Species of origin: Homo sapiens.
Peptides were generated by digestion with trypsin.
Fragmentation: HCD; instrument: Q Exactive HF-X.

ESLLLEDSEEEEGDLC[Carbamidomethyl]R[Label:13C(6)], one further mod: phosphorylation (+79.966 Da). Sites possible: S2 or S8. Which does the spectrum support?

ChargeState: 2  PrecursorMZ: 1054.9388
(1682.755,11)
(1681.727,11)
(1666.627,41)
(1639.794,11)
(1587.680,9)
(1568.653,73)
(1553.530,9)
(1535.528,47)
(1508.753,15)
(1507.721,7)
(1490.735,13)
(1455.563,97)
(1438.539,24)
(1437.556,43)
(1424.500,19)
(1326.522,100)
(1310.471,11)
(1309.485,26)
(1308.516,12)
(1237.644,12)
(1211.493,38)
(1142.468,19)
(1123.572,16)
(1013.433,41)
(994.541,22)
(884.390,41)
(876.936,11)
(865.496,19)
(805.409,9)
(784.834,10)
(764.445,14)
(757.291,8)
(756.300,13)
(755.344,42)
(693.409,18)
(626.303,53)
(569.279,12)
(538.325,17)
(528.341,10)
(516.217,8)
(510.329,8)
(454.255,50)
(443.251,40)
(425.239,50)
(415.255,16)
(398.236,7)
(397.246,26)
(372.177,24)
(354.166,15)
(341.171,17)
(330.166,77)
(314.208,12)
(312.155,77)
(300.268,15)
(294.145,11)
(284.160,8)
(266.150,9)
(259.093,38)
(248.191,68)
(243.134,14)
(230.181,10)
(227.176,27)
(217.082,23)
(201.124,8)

ion(s): b3 at 330.166, b4 at 443.251 and y13 at 1666.627 | fits: S8 | does not fit: S2. The peptide is ESLLLEDS[Phospho]EEEEGDLC[Carbamidomethyl]R[Label:13C(6)]; the site is S8.

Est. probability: 99%
Peak identities:
* 201.124 = internal SL
* 217.082 = b2
* 227.176 = internal LL
* 243.134 = internal LE
* 259.093 = internal EE
* 312.155 = b3-18
* 314.208 = internal SLL
* 330.166 = b3
* 341.171 = y2
* 415.255 = a4
* 425.239 = b4-18
* 443.251 = b4
* 454.255 = y3
* 538.325 = b5-18
* 569.279 = y4
* 626.303 = y5
* 755.344 = y6
* 784.834 = y13-98^2
* 884.390 = y7
* 1013.433 = y8
* 1142.468 = y9
* 1211.493 = y10-98
* 1309.485 = y10
* 1326.522 = y11-98
* 1424.500 = y11
* 1455.563 = y12-98
* 1535.528 = y12-18
* 1553.530 = y12
* 1568.653 = y13-98
* 1666.627 = y13
* 1681.727 = y14-98